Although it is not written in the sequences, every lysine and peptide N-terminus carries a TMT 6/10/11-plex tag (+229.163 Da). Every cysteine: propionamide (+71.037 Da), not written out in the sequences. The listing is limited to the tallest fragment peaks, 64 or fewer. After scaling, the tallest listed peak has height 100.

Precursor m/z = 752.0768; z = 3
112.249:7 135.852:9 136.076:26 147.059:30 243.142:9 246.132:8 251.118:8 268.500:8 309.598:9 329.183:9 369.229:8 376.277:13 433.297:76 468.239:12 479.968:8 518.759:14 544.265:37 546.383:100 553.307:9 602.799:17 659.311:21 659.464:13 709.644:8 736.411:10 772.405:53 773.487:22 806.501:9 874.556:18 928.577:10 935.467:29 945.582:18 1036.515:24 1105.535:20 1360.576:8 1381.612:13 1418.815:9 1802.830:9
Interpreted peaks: 136.076 Y immonium, 329.183 internal-TNI, 376.277 y1, 433.297 y2, 546.383 y3, 659.464 y4, 772.405 b5, 874.556 y6, 928.577 y7-NH3, 935.467 b6, 945.582 y7, 1036.515 b7
Top hit: EDQGIYTCVATNILGK
Confidence: near certain, 99%
PTMs: only the fixed ones
Calculated mass: 2253.2081 Da
Precursor error: +0.2 ppm
Bonds covered: 9 of 15
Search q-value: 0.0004
Source protein: Neurofascin (Nfasc, Q810U3)
Location: 494-509
Stretches of unproven order: E1-I5, C8-V9, T11-N12

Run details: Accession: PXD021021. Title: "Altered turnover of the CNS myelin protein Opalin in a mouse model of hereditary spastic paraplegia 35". The sample analysed here came from Mus musculus. The digesting enzyme was trypsin. Spectra were acquired on LTQ Orbitrap Velos. The peak lists were processed by MaxQuant, which moves fragments of known charge to their 1+ m/z.